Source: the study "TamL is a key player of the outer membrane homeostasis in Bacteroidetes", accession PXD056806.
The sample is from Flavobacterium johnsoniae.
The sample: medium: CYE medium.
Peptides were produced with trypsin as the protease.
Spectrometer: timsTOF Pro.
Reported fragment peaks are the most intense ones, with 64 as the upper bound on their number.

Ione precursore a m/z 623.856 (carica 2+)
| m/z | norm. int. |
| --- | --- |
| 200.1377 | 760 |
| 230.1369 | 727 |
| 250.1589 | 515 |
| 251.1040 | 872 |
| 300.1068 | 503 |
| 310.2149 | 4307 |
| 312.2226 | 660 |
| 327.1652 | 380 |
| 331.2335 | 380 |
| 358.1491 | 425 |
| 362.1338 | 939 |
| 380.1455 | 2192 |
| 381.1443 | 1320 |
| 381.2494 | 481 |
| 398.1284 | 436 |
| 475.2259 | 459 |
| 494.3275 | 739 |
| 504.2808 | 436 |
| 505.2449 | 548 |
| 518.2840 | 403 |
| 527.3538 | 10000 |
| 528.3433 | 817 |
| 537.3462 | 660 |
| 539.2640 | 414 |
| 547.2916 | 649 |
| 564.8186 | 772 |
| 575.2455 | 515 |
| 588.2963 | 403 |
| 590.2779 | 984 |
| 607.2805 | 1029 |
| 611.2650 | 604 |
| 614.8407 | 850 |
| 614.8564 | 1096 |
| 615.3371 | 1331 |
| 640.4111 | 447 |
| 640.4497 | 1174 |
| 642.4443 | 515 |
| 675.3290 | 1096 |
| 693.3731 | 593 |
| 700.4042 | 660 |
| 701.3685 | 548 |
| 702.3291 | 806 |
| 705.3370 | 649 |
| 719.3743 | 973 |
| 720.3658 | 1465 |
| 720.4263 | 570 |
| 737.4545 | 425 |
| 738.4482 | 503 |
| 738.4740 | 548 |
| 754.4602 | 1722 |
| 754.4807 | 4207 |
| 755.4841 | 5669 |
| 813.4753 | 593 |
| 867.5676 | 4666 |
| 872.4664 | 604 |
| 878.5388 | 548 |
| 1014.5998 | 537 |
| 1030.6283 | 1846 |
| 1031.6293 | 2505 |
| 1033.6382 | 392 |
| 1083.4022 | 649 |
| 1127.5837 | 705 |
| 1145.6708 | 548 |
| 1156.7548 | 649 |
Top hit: TN[Deamidated]YLNIPVLAK, 98%
Modified residues: deamidation on N2; Cleavages seen: 7 of 10; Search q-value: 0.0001; Species: Flavobacterium johnsoniae; Neutral mass: 1245.697 Da; Residues whose order the peaks leave open: P7-V8, L9-K11
Ion assignments:
331.2335  y3
527.3538  y5
640.4497  y6
754.4807  y7
867.5676  y8
1030.6283  y9
1145.6708  y10
380.1455  b3
607.2805  b5
720.3658  b6
200.1377  y2-H2O
737.4545  y7-NH3
564.8186  y10-NH3 2+
362.1338  b3-H2O
475.2259  b4-H2O
614.8564  prec-H2O 2+
615.3371  prec-NH3 2+
310.2149  internal IPV
381.2494  internal PVLA
504.2808  internal YLNI